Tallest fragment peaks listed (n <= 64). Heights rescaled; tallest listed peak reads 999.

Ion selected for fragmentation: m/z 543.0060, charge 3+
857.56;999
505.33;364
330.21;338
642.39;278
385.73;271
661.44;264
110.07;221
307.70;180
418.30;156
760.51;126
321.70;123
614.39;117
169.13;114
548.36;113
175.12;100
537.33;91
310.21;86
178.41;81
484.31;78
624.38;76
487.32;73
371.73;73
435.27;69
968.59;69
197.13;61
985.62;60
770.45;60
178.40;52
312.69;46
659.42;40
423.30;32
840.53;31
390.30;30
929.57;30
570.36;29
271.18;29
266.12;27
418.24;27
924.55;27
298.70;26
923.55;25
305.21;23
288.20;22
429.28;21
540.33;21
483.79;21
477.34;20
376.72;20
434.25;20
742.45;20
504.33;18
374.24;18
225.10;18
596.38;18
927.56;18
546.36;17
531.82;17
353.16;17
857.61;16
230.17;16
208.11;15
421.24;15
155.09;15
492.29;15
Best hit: (tmtpro)-LSHQPVLLFLR
Est. probability: 0.99
Mods: a TMTpro tag on the N-terminus; Chemical formula: C71[13C]7H128N18[15N]2O17; Mass error: +1.2 ppm; Bonds covered: 10 of 10; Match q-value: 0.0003; Protein: Sorting nexin-24 (SNX24, Q9Y343); Residues: 128-138; Residues whose order the peaks leave open: none
Assignments:
857.56;999 y7
505.33;364 b2
330.21;338 ?
642.39;278 b3
385.73;271 b4^2
661.44;264 y5
110.07;221 immonium H
307.70;180 ?
418.30;156 b1
760.51;126 y6
321.70;123 b3^2
614.39;117 a3
169.13;114 PV-28 internal
548.36;113 y4
175.12;100 y1
537.33;91 p-17^3
310.21;86 PVL internal
178.41;81 ?
484.31;78 ?
624.38;76 b3-18
487.32;73 b2-18
371.73;73 ?
435.27;69 y3
968.59;69 y8-17
197.13;61 PV internal
985.62;60 y8
770.45;60 b4
178.40;52 ?
312.69;46 b3-18^2
659.42;40 ?
423.30;32 PVLL internal
840.53;31 y7-17
390.30;30 a1
929.57;30 ?
570.36;29 PVLLF internal
271.18;29 y2-17
266.12;27 HQ internal
418.24;27 y3-17
924.55;27 ?
298.70;26 ?
923.55;25 ?
305.21;23 cleaved tag
288.20;22 y2
429.28;21 y7^2
540.33;21 b7^2
483.79;21 b6^2
477.34;20 a2
376.72;20 b4-18^2
434.25;20 b5^2
742.45;20 a4
504.33;18 ?
374.24;18 LLF internal
225.10;18 SH internal
596.38;18 ?
927.56;18 ?
546.36;17 ?
531.82;17 b7-17^2
353.16;17 SHQ internal
857.61;16 ?
230.17;16 ?
208.11;15 ?
421.24;15 ?
155.09;15 ?
492.29;15 ?

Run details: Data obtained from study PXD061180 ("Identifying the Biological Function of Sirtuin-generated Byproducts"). organism=Homo sapiens. Conditions of this sample: strain: HCT116; material: cell lysate; extract: soluble fraction after 48-58 °C heat gradient; multiplexed treatments: water control, O-acetyl-ADP-ribose, ADP-ribose, nicotinamide, NAD, AMP (1 mM each). Peptides were produced with trypsin as the protease. Run on Orbitrap Fusion Lumos, fragmented with HCD.